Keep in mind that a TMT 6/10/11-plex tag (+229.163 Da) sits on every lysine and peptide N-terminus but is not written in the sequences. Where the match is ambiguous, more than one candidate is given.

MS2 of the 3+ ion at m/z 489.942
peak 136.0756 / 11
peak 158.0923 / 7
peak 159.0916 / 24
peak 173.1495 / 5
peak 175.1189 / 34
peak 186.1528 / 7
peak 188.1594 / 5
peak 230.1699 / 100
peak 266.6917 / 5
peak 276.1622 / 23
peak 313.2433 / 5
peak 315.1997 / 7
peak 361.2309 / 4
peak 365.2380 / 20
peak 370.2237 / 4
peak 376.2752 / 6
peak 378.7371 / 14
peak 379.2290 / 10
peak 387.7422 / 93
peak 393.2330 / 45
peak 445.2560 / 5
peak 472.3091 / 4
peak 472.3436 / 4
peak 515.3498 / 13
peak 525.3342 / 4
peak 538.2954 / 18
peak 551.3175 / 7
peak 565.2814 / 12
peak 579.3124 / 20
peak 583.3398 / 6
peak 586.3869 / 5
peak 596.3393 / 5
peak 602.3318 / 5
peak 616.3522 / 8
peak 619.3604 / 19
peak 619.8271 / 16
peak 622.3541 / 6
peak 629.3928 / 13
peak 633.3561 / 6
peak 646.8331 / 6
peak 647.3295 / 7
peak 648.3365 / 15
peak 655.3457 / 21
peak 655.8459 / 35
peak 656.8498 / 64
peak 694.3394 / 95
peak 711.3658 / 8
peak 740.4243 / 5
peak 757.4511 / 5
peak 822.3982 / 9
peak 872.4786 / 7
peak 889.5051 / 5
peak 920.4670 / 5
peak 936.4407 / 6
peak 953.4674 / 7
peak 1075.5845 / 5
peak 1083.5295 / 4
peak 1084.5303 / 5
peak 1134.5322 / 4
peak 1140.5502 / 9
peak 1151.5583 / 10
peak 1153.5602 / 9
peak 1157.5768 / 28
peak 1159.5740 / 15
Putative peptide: YWDQNKR
ID confidence: 0.99
Not ruled out: n/a
Modified residues: only the fixed ones; Calculated mass: 1466.8036 Da; Share of listed intensity explained: 57%; Protein match: Aspartate aminotransferase, cytoplasmic (Got1, Q8IHB4); Species: Drosophila melanogaster; Residues the ladder does not order: none
Matched peaks:
peak 136.0756 / 11 = imm(Y)
peak 158.0923 / 7 = y1-17
peak 159.0916 / 24 = imm(W)
peak 173.1495 / 5 = n/a
peak 175.1189 / 34 = y1
peak 186.1528 / 7 = n/a
peak 188.1594 / 5 = n/a
peak 230.1699 / 100 = whole tag
peak 266.6917 / 5 = y2(2+)
peak 276.1622 / 23 = n/a
peak 313.2433 / 5 = n/a
peak 315.1997 / 7 = y3-17(2+)
peak 361.2309 / 4 = n/a
peak 365.2380 / 20 = a1
peak 370.2237 / 4 = n/a
peak 376.2752 / 6 = n/a
peak 378.7371 / 14 = n/a
peak 379.2290 / 10 = y4-17(2+)
peak 387.7422 / 93 = y4(2+)
peak 393.2330 / 45 = b1
peak 445.2560 / 5 = y5(2+)
peak 472.3091 / 4 = int. NK
peak 472.3436 / 4 = n/a
peak 515.3498 / 13 = y2-17
peak 525.3342 / 4 = n/a
peak 538.2954 / 18 = y6(2+)
peak 551.3175 / 7 = a2
peak 565.2814 / 12 = n/a
peak 579.3124 / 20 = b2
peak 583.3398 / 6 = n/a
peak 586.3869 / 5 = n/a
peak 596.3393 / 5 = n/a
peak 602.3318 / 5 = n/a
peak 616.3522 / 8 = n/a
peak 619.3604 / 19 = n/a
peak 619.8271 / 16 = n/a
peak 622.3541 / 6 = n/a
peak 629.3928 / 13 = y3-17
peak 633.3561 / 6 = n/a
peak 646.8331 / 6 = n/a
peak 647.3295 / 7 = n/a
peak 648.3365 / 15 = n/a
peak 655.3457 / 21 = n/a
peak 655.8459 / 35 = n/a
peak 656.8498 / 64 = n/a
peak 694.3394 / 95 = b3
peak 711.3658 / 8 = n/a
peak 740.4243 / 5 = n/a
peak 757.4511 / 5 = y4-17
peak 822.3982 / 9 = b4
peak 872.4786 / 7 = y5-17
peak 889.5051 / 5 = y5
peak 920.4670 / 5 = n/a
peak 936.4407 / 6 = b5
peak 953.4674 / 7 = n/a
peak 1075.5845 / 5 = y6
peak 1083.5295 / 4 = n/a
peak 1084.5303 / 5 = n/a
peak 1134.5322 / 4 = n/a
peak 1140.5502 / 9 = n/a
peak 1151.5583 / 10 = n/a
peak 1153.5602 / 9 = n/a
peak 1157.5768 / 28 = n/a
peak 1159.5740 / 15 = n/a

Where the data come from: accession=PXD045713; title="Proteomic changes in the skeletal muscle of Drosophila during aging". The sample comes from Drosophila melanogaster. Experimental condition: run type: fraction series; strain: w1118; material: thorax (skeletal muscle), male; mixed conditions: age 1 week and 8 weeks; fraction: 1. Protein cleavage by trypsin. Note that the data were acquired on Orbitrap Fusion with HCD fragmentation.